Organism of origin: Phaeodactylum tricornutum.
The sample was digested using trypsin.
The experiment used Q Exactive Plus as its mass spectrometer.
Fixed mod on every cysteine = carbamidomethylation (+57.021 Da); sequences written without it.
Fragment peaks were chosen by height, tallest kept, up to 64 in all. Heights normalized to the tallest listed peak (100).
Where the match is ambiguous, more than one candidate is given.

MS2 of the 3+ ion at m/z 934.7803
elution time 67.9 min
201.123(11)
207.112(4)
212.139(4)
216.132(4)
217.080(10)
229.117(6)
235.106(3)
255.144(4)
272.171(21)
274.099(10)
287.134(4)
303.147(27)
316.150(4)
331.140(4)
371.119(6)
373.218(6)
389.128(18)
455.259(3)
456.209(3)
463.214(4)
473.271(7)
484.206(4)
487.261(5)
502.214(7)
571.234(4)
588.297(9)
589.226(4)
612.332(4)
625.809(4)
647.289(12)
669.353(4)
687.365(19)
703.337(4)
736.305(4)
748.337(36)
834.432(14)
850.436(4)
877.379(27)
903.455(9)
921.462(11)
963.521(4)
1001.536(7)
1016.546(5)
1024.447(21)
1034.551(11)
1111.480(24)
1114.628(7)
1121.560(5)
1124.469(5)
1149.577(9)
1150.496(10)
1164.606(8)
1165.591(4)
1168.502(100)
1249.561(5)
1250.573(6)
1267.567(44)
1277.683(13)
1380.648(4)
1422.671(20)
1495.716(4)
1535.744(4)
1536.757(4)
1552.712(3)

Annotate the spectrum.
201.123  int SI
207.112  int FS-CO
216.132  int SK
217.080  int DT
229.117  int ID
235.106  int FS
255.144  y2-NH3
272.171  y2
316.150  int SID
373.218  y3
389.128  int DTGD
455.259  b5-H2O
463.214  int FSID
473.271  b5
487.261  y4
588.297  b6
625.809  b12++
647.289  y5
669.353  b7-H2O
687.365  b7
748.337  y6
834.432  b8
877.379  y7
903.455  b9-H2O
921.462  b9
1016.546  b10-H2O
1024.447  y8
1034.551  b10
1111.480  y9
1149.577  b11
1150.496  y10-H2O
1168.502  y10
1249.561  y11-H2O
1250.573  y11-H2O iso1
1267.567  y11
1380.648  y12
1422.671  b14
1535.744  b15
1536.757  b15 iso1
1552.712  y14

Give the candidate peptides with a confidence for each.
  GSSKIDVFSIDTGDIVGSFETCNTPR	very strong

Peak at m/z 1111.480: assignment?
That peak, m/z 1111.480, is y9: the last 9 residues (SFETCNTPR), charge 1+.

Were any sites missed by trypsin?
Yes, 1; the enzyme did not cut after K4.

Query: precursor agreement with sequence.
Computed m/z 934.7799, giving +0.5 ppm error.

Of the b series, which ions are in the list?
b5, b6, b7, b8, b9, b10, b11, b12, b14 and b15.